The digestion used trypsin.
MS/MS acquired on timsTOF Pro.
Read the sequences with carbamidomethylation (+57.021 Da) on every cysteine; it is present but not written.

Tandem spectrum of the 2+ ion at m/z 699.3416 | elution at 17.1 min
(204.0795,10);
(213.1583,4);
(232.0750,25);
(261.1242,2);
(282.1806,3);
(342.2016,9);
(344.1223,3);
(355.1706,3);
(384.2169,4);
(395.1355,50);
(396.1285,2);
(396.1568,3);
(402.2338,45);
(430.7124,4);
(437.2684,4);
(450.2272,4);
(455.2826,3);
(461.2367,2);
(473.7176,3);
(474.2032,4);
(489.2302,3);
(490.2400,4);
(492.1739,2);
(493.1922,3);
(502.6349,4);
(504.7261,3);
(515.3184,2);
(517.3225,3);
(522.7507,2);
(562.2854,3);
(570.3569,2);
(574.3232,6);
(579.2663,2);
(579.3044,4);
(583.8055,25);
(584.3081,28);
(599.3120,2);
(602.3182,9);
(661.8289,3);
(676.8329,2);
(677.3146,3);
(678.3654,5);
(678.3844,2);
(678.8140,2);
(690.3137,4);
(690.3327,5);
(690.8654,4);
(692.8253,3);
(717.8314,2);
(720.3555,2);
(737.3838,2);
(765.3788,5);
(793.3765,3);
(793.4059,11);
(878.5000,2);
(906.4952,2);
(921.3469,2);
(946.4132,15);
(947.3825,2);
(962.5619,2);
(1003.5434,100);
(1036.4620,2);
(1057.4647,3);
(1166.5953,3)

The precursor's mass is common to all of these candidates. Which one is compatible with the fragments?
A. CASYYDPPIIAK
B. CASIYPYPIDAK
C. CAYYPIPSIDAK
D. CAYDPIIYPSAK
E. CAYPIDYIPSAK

(E)

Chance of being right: 0.99
Fragment ions: {"y9": 1003.5434, "b3": 395.1355, "y4": 402.2338, "y10 2+ isotope": 584.3081, "b2": 232.0750, "y10 2+": 583.8055, "y7": 793.4059, "a2": 204.0795, "internal-PIDYI": 602.3182, "precursor-H2O 2+": 690.3327, "y4-H2O": 384.2169, "internal-YPID": 489.2302, "y10": 1166.5953, "y5": 515.3184, "y8": 906.4952, "internal-YP": 261.1242, "internal-YIPS": 461.2367, "y6": 678.3844}